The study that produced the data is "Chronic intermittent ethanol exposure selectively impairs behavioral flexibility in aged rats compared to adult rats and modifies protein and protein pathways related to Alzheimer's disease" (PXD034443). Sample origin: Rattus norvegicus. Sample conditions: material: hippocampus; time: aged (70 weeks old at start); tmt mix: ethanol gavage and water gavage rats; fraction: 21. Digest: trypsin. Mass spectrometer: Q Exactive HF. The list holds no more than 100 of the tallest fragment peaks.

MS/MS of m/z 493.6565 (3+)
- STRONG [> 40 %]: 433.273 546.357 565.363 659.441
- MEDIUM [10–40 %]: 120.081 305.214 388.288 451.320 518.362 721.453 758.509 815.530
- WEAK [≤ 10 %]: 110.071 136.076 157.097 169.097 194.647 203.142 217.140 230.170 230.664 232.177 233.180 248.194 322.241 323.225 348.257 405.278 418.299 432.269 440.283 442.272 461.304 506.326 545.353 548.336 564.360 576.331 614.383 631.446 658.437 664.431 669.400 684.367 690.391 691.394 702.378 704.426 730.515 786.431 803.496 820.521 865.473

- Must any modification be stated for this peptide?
  Yes, the peptide carries a TMTpro tag on the N-terminus and a TMTpro tag on K8.

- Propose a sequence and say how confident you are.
  (tmtpro)-QLIVGVNK(tmtpro) [0.90]; (tmtpro)-QILVGVNK(tmtpro) [0.05]
The sequence fits with Ile and with Leu.

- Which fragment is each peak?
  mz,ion
157.097,int VG
305.214,intact tag
405.278,a1
433.273,b1
451.320,y1
518.362,a2
546.357,b2
548.336,y2-NH3
565.363,y2
631.446,a3
659.441,b3
664.431,y3
704.426,y4-NH3
721.453,y4
730.515,a4
758.509,b4
803.496,y5-NH3
815.530,b5
820.521,y5

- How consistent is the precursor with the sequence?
  The calculated m/z comes out at 493.6565, for an error of 0.0 ppm.